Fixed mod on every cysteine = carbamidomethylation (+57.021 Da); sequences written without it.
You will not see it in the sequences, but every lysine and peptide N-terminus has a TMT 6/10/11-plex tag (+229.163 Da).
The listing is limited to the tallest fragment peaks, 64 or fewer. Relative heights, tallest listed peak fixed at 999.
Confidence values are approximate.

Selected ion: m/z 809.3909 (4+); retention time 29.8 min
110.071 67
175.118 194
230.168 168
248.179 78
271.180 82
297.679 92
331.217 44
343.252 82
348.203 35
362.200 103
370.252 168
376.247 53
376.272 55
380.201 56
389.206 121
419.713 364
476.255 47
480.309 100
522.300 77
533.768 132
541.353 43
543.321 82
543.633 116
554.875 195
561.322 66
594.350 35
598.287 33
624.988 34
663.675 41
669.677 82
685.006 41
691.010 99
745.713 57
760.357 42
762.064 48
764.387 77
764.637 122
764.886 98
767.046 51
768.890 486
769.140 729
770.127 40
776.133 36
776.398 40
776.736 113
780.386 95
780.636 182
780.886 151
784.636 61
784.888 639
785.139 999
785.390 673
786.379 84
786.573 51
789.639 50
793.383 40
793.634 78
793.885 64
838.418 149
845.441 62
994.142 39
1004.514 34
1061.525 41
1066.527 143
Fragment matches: 175.118: y1 +R, 331.217: y2 +R, 541.353: y4 +PI, 271.180: y4^2+, 376.247: y6^2+ +PI, 554.875: y7^2+ +K, 370.252: y7^3+, 543.633: y11^3+, 624.988: y13^3+ +ED, 343.252: b1 +L, 480.309: b2 +H, 594.350: b3 +N, 297.679: b3^2+, 362.200: b4^2+ +E, 838.418: b5 +D, 419.713: b5^2+, 476.255: b6^2+ +L, 1066.527: b7 +D, 533.768: b7^2+, 598.287: b8^2+ +E, 784.888: parent-H3PO4^4+, 793.383: parent-CH4SO^4+, 110.071: H immonium, 230.168: cleaved tag, 785.139: parent-H3PO4^4+ iso1, 785.390: parent-H3PO4^4+ iso2, 793.634: parent-CH4SO^4+ iso1, 793.885: parent-CH4SO^4+ iso2
Putative IDs:
* LHNEDLDES(+79.97)EDEM(+15.99)EDKPIPIRR - near certain
Mods: phosphorylation on S9 and oxidation on M13
Elemental formula: C127[13C]8H219N34[15N]2O51PS
Mass error: +0.9 ppm
Cleavages seen: 15 of 21
Organism: Danio rerio

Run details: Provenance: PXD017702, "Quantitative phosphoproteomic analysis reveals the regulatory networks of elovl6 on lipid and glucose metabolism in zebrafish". The specimen is from Danio rerio. Recorded for this sample: material: liver; extract: IMAC phosphopeptide enrichment; tmt mix: wild type and elovl6 knockout livers. Cleaved with trypsin. MS/MS on Q Exactive Plus, fragmentation by HCD.